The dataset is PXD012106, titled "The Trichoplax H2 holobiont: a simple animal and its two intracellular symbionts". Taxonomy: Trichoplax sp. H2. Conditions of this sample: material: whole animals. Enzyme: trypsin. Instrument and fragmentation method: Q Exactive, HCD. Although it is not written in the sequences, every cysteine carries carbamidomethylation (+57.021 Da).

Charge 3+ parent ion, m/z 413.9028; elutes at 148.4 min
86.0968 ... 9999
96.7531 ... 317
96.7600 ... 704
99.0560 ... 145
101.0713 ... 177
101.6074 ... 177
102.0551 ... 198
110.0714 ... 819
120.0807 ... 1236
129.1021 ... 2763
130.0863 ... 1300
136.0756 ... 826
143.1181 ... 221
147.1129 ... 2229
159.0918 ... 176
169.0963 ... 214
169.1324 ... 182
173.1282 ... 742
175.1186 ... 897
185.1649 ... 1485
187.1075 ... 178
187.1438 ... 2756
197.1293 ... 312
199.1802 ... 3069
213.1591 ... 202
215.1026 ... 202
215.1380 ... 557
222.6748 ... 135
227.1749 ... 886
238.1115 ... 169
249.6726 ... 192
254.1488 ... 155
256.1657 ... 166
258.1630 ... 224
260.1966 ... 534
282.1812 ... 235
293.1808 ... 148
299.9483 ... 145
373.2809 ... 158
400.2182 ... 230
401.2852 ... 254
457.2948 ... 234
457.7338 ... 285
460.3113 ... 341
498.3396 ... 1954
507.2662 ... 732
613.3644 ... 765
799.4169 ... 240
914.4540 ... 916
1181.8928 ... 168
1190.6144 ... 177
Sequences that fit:
#1 LLVDDSHSILK | very strong
Elemental formula: C55H94N14O18; Monoisotopic mass: 1238.6871 Da; Intensity explained: 70%; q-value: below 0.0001; Protein: ornithine decarboxylase (TRIADDRAFT_31500, B3S9G9)
Annotated peaks: 147.11 -> y1; 260.20 -> y2; 373.28 -> y3; 187.14 -> y3++; 460.31 -> y4; 400.22 -> y7++; 914.45 -> y8; 457.73 -> y8++; 507.27 -> y9++; 227.17 -> b2; 129.10 -> y1-H2O; 130.09 -> y1-NH3; 199.18 -> a2; 185.16 -> int(LV-CO); 187.11 -> int(VD-CO); 213.16 -> int(LV); 215.10 -> int(VD); 86.10 -> Imm-L/I; 110.07 -> Imm-H